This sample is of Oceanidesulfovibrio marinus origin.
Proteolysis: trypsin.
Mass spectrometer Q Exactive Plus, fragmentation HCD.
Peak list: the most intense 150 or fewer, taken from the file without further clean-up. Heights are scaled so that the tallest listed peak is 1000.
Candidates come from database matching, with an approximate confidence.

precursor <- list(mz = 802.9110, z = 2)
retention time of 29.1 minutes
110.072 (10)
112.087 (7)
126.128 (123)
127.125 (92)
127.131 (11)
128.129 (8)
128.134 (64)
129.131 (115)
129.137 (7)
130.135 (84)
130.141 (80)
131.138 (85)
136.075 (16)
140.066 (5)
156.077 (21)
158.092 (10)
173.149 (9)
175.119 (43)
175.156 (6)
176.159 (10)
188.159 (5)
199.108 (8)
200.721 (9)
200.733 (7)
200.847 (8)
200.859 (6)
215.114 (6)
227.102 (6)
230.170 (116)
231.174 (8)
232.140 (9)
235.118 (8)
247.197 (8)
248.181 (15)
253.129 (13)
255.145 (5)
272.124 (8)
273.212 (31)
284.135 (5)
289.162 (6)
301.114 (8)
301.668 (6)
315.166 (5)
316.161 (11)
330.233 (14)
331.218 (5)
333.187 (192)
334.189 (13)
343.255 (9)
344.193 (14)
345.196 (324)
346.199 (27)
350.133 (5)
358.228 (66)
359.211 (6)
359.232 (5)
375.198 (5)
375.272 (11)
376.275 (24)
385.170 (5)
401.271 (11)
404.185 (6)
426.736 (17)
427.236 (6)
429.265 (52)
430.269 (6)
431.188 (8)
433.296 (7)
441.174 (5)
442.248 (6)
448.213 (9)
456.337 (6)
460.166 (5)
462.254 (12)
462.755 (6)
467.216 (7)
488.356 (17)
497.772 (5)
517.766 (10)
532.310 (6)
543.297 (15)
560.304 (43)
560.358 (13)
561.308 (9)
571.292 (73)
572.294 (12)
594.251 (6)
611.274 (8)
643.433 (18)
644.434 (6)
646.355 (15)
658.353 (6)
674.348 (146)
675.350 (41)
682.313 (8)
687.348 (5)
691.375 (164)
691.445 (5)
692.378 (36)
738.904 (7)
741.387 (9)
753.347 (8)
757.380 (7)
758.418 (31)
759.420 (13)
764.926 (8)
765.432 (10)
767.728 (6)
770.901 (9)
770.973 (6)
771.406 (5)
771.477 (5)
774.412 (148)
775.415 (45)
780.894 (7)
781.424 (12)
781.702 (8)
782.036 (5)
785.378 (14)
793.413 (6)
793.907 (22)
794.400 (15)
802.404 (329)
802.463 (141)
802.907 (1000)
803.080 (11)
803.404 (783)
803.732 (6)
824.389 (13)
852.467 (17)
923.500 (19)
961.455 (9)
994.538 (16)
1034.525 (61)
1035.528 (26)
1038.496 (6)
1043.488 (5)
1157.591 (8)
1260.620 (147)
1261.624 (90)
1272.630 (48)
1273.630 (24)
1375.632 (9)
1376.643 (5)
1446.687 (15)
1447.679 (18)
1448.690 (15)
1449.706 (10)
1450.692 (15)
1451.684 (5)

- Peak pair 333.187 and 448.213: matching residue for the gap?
  Measured gap 115.026 versus residue mass 115.027: a match to aspartate (D).

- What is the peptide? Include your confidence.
  1. [+229.1629]-DPEPLAAAYDTGR (prob. 99%)

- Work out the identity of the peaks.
  112.087 = imm R-NH3; 126.128 = tag reporter; 127.125 = tag reporter; 127.131 = tag reporter; 128.129 = tag reporter; 128.134 = tag reporter; 129.131 = tag reporter; 129.137 = tag reporter; 130.135 = tag reporter; 130.141 = tag reporter; 131.138 = tag reporter; 136.075 = imm Y; 158.092 = y1-NH3; 175.119 = y1; 199.108 = internal PE-CO; 215.114 = y2-NH3; 227.102 = internal PE; 230.170 = cleaved tag; 231.174 = cleaved tag isotope; 232.140 = y2; 316.161 = y3-NH3; 333.187 = y3; 334.189 = y3 isotope; 345.196 = b1; 346.199 = b1 isotope; 350.133 = internal AYD; 404.185 = y8-NH3²⁺; 431.188 = y4-NH3; 442.248 = b2; 448.213 = y4; 517.766 = y10²⁺; 543.297 = a3; 571.292 = b3; 572.294 = b3 isotope; 594.251 = y5-NH3; 611.274 = y5; 682.313 = y6; 753.347 = y7; 781.424 = b5; 793.907 = p-H2O²⁺; 802.907 = p²⁺; 803.404 = p²⁺ isotope; 824.389 = y8; 852.467 = b6; 923.500 = b7; 994.538 = b8; 1034.525 = y10; 1035.528 = y10 isotope; 1157.591 = b9; 1260.620 = y12; 1261.624 = y12 isotope; 1272.630 = b10; 1273.630 = b10 isotope

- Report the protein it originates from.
  YkgJ family cysteine cluster protein (E8L03_15045, A0ABX6NKD9), residues 106 to 118 (other genes whose proteins hold it: 1).